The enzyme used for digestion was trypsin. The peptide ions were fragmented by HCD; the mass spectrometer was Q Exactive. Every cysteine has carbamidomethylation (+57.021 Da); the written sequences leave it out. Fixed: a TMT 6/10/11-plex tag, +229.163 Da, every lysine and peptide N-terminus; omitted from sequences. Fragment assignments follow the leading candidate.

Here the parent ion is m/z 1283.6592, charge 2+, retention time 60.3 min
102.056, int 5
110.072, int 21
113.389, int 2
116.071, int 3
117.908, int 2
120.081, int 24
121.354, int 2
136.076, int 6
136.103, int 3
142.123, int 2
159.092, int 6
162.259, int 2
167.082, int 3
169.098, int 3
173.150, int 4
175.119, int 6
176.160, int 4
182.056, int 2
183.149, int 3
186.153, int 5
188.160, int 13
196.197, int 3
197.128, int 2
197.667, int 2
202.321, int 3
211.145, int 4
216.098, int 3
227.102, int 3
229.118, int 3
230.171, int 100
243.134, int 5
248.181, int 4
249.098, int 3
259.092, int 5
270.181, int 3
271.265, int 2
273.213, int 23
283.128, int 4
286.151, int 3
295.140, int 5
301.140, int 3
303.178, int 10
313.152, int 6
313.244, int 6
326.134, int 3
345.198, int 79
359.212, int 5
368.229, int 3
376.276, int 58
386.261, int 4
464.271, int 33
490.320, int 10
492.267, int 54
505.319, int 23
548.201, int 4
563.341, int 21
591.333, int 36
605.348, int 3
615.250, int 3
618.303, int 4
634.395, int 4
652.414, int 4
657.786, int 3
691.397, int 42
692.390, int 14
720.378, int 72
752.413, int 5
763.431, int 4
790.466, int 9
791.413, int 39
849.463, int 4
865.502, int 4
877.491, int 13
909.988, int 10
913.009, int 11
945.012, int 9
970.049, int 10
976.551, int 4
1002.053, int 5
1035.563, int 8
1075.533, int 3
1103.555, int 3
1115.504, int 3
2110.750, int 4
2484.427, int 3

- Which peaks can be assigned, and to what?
  102.06 E immonium, 120.08 F immonium, 159.09 W immonium, 169.10 int. AP, 216.10 int. SQ, 229.12 int. VE, 230.17 intact tag, 243.13 int. LE, 295.14 int. PSQ-H2O, 313.15 int. PSQ, 345.20 b1, 376.28 y1, 464.27 a2, 492.27 b2, 505.32 y2, 563.34 a3, 591.33 b3, 691.40 y3, 720.38 b4, 790.47 y4, 791.41 b5, 976.55 y5, 1103.56 b8

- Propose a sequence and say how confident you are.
  DFVEAPSQMLENWVWEK, probability 0.99

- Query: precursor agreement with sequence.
  The calculated m/z equals 1283.6562; accordingly, the error equals +2.3 ppm.

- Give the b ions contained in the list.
  b1, b2, b3, b4, b5 and b8.

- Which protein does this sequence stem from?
  Thimet oligopeptidase (Thop1, Q8C1A5), residues 499 to 515.